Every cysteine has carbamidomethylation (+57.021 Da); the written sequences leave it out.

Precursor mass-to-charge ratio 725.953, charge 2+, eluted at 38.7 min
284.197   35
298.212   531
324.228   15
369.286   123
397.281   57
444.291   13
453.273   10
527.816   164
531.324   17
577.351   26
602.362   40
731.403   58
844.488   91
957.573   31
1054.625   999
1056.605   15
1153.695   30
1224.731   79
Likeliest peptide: LLAVPILEASGLVR, 99%
Mods: none | Elemental formula: C67H119N17O18 | Cleavage: one end was not made by the enzyme | Residues the ladder does not order: G11-R14
Annotated peaks: internal LAV (284.197), b3 (298.212), internal PIL (324.228), a4 (369.286), b4 (397.281), y4 (444.291), internal PILE (453.273), y10²⁺ (527.816), y5 (531.324), y11²⁺ (577.351), y6 (602.362), y7 (731.403), y8 (844.488), y9 (957.573), y10 (1054.625), y11 (1153.695), y12 (1224.731)

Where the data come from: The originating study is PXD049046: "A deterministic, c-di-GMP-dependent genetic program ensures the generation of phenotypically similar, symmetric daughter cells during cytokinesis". The sample material stems from Myxococcus xanthus. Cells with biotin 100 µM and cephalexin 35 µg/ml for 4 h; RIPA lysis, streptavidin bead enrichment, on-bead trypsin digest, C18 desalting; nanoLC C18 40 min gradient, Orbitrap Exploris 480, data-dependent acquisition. Protease for the digest: trypsin. Instrument: Orbitrap Exploris 480 (fragmentation by HCD).